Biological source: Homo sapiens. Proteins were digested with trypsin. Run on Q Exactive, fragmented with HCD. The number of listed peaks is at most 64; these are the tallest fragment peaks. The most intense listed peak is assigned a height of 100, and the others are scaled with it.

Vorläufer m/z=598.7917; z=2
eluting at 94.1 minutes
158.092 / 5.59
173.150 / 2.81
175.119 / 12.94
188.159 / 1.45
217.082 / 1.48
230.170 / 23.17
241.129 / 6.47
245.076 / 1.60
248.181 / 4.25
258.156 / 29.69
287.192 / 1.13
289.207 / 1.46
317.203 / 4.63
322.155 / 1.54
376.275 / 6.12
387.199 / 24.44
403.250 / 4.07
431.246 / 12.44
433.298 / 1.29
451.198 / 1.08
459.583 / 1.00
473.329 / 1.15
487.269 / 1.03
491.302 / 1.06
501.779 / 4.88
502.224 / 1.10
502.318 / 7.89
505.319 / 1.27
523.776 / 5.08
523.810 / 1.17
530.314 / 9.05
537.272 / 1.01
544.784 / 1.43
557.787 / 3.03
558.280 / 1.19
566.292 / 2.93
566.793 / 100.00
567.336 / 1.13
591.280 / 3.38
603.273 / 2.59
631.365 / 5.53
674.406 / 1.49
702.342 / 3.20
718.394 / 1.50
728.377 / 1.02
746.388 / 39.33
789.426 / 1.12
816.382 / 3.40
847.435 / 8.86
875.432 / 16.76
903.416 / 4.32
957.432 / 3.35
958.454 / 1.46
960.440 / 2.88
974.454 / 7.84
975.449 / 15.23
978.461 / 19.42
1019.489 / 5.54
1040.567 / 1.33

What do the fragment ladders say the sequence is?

The precursor's neutral mass is 1195.569 Da, given m/z 598.7917 and charge 2+.

y ladder (C-terminus first), start = water + proton (19.018):
y1 175.119: +156.101 = R
y2 322.155: +147.036 = M(+15.99)
y3 451.198: +129.043 = E
Mass difference, last y ion to MH+: 745.38 = a gap, not read here

In the b series, reading runs from the N-terminus and begins at a proton (1.007):
b1 317.203: +316.196 = S with the terminal +229.16
b2 431.246: +114.043 = N
b3 530.314: +99.068 = V
b4 631.365: +101.051 = T
b5 746.388: +115.023 = D
b6 875.432: +129.044 = E
Between the last b ion and the whole peptide (MH+ - H2O): 303.13 = a mass that would fit M(+15.99) + R

The spectrum matches (tmt)-SNVTDEM(ox)R, whose calculated mass is 1195.571 Da.

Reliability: 0.99
Peak identities: {"158.09": "y1-17", "175.12": "y1", "230.17": "intact tag", "258.16": "y2-64", "289.21": "a1", "317.20": "b1", "322.16": "y2", "387.20": "y3-64", "403.25": "a2", "431.25": "b2", "451.20": "y3", "502.22": "y4-64", "502.32": "a3", "530.31": "b3", "566.79": "parent-64(2+)", "603.27": "y5-64", "631.37": "b4", "702.34": "y6-64", "718.39": "a5", "728.38": "b5-18", "746.39": "b5", "816.38": "y7-64", "847.44": "a6", "875.43": "b6"}